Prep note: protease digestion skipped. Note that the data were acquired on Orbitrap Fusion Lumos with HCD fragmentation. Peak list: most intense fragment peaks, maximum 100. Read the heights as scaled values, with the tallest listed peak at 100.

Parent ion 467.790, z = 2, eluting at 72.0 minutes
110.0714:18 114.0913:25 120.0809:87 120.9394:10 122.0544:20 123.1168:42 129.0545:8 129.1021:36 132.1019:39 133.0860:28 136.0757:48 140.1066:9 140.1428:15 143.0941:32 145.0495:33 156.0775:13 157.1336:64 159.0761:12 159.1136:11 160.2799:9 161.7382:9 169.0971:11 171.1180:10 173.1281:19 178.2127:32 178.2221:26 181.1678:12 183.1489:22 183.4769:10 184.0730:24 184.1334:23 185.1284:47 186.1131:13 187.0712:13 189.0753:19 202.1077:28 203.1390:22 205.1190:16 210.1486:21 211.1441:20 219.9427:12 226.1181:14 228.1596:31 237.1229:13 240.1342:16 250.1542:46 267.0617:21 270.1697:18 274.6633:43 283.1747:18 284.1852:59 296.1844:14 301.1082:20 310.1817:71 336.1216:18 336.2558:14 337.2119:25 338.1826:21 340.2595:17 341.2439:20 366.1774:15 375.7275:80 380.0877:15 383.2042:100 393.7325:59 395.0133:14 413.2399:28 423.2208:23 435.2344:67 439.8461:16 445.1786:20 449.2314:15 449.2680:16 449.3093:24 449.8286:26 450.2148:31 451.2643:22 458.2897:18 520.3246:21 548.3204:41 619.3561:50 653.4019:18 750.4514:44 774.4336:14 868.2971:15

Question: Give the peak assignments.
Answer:
mz,ion
132.10,y1+
203.14,y2+
653.40,y6+
750.45,y7+
375.73,y7++
185.13,b2+
619.36,b6+
310.18,b6++
114.09,y1-H2O+
157.13,a2+
338.18,int LSH
435.23,int PLSH
451.26,int LSHL
548.32,int PLSHL
110.07,Imm-H

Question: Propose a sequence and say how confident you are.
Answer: LAPLSHLAL 95%

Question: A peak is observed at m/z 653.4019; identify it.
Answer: The m/z 653.4019 peak is y6+, meaning the last 6 residues (LSHLAL), charge 1+.

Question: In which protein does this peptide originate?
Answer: Histidine ammonia-lyase (HAL, P42357), residues 257 to 265.

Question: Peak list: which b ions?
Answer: b2 and b6.

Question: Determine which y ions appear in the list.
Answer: y1, y2, y6 and y7.